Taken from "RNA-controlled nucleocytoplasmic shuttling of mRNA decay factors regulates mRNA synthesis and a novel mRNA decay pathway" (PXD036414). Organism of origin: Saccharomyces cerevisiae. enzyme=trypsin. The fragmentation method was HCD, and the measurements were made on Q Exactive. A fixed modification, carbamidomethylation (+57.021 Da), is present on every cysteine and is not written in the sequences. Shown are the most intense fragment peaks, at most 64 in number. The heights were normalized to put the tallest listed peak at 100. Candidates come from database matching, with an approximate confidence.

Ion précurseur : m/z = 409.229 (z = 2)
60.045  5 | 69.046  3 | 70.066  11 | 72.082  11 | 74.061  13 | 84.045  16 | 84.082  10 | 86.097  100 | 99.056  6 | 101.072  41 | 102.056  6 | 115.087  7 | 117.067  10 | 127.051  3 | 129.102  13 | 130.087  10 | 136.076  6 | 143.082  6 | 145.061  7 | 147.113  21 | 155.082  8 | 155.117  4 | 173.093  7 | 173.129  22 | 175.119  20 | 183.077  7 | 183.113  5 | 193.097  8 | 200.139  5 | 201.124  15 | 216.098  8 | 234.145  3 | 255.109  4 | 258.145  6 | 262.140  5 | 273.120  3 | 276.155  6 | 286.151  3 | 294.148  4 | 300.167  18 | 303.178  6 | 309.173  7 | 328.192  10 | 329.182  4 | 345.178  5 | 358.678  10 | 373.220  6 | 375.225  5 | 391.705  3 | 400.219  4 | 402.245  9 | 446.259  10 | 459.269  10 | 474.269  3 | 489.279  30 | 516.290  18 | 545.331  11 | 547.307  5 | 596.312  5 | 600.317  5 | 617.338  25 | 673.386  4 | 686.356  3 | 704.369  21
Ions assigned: 175.12 (y1), 303.18 (y2), 402.25 (y3), 489.28 (y4), 617.34 (y5), 309.17 (y5(2+)), 704.37 (y6), 201.12 (b2), 329.18 (b3), 286.15 (y2-NH3), 300.17 (y5-H2O(2+)), 686.36 (y6-H2O), 183.11 (b2-H2O), 173.13 (a2), 216.10 (internal SQ), 60.05 (imm S), 72.08 (imm V), 84.05 (imm Q-NH3), 86.10 (imm L/I), 101.07 (imm Q)
Call: LSQSVQR, very likely, 90%
Elemental formula: C33H60N12O12
Theoretical neutral mass: 816.4454 Da
Explained intensity: 54%
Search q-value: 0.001
Protein: Protein BFR2 (BFR2, Q06631)
Protein positions: 165-171
Organism: Saccharomyces cerevisiae
Observed mass: 816.443 Da
Order not shown by the fragments: none